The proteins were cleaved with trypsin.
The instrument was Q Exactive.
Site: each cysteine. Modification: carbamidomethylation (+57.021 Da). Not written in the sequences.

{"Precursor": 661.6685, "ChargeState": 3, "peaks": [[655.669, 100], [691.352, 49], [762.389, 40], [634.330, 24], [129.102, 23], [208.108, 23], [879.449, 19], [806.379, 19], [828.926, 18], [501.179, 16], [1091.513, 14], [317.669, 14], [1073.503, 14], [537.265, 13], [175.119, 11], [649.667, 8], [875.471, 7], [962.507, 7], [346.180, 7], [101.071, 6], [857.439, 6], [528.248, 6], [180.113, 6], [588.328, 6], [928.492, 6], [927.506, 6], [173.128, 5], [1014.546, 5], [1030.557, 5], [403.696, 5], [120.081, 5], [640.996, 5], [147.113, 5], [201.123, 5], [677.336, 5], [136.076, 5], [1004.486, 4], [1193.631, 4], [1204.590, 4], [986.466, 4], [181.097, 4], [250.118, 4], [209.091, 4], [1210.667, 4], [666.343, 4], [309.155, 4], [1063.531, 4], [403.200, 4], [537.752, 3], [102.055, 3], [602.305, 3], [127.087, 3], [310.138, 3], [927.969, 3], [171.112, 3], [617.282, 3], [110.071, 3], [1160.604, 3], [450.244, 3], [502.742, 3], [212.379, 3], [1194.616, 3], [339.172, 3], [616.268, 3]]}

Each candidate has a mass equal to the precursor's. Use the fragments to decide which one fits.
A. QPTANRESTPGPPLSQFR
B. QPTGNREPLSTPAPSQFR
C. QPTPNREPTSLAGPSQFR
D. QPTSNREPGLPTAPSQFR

Choice C (QPTPNREPTSLAGPSQFR).

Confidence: 99%
Peak labels: 101.071 [a1], 102.055 [Imm-E], 120.081 [Imm-F], 173.128 [internal SL-CO], 175.119 [y1], 201.123 [internal SL], 208.108 [b2-H2O], 209.091 [b2-NH3], 309.155 [b3-H2O], 310.138 [b3-NH3], 317.669 [y5²⁺], 339.172 [b6-NH3²⁺], 346.180 [y6²⁺], 403.200 [b7-H2O²⁺], 403.696 [b7-NH3²⁺], 450.244 [y3], 502.742 [b9-NH3²⁺], 602.305 [b11-H2O²⁺], 634.330 [y5], 655.669 [prec-H2O³⁺], 666.343 [b13-H2O²⁺], 677.336 [b6-NH3], 691.352 [y6], 762.389 [y7], 806.379 [b7-NH3], 828.926 [y15²⁺], 875.471 [y8], 879.449 [y16²⁺], 927.969 [y17²⁺], 962.507 [y9], 1004.486 [b9-NH3], 1091.513 [b10-NH3], 1160.604 [y11], 1204.590 [b11-NH3]